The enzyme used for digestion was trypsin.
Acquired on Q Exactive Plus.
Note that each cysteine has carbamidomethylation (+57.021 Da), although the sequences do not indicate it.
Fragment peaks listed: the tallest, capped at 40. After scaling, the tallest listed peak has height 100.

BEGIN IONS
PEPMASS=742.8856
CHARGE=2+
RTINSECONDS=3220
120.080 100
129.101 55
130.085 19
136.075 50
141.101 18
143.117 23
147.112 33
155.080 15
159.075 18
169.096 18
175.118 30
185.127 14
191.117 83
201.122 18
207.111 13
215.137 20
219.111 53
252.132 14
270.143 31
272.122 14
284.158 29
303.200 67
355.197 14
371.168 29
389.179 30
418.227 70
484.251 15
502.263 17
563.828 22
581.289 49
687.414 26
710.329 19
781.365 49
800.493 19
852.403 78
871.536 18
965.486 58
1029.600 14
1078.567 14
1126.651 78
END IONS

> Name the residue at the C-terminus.
Lysine [K].

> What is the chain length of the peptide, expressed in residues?
Peptide length = 14 residues.

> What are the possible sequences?
AFSTLIAAEYN[+0.9840]GVK (prob. 0.99)

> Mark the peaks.
m/z 120.080: immonium F
m/z 129.101: y1-18
m/z 130.085: y1-17
m/z 136.075: immonium Y
m/z 147.112: y1
m/z 185.127: int(IA)
m/z 191.117: a2
m/z 215.137: int(TL)
m/z 219.111: b2
m/z 272.122: int(AAE)
m/z 303.200: y3
m/z 389.179: b4-18
m/z 418.227: y4
m/z 502.263: b5-18
m/z 581.289: y5
m/z 710.329: y6
m/z 781.365: y7
m/z 852.403: y8
m/z 965.486: y9
m/z 1078.567: y10